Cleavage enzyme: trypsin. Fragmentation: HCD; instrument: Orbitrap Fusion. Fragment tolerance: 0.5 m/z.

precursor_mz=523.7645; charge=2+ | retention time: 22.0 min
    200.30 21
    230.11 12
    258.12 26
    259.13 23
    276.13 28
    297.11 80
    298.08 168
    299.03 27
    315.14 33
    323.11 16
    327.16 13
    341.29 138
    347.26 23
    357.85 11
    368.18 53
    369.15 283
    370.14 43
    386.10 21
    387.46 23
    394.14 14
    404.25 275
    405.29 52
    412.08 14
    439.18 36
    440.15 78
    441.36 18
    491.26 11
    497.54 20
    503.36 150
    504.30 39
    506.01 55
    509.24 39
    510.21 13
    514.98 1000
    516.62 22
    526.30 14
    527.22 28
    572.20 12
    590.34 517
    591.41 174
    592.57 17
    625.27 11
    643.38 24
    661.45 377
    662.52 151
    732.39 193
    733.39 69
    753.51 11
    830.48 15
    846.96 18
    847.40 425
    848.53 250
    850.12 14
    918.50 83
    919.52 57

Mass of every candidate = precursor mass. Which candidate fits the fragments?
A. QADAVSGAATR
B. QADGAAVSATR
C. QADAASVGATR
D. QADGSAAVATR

C, peptide QADAASVGATR. Counting the matched b and y ions gives 10 for A, 7 for B, 13 for C and 8 for D.

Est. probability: 99%
What each peak is:
258.12	y2-H2O
276.13	y2
297.11	b3-H2O
298.08	b3-NH3
315.14	b3
347.26	y3
368.18	b4-H2O
369.15	b4-NH3
370.14	b4-NH3 iso1
386.10	b4
404.25	y4
405.29	y4 iso1
439.18	b5-H2O
440.15	b5-NH3
503.36	y5
504.30	y5 iso1
514.98	prec-H2O(2+)
527.22	b6-NH3
590.34	y6
591.41	y6 iso1
661.45	y7
662.52	y7 iso1
732.39	y8
733.39	y8 iso1
847.40	y9
848.53	y9 iso1
918.50	y10
919.52	y10 iso1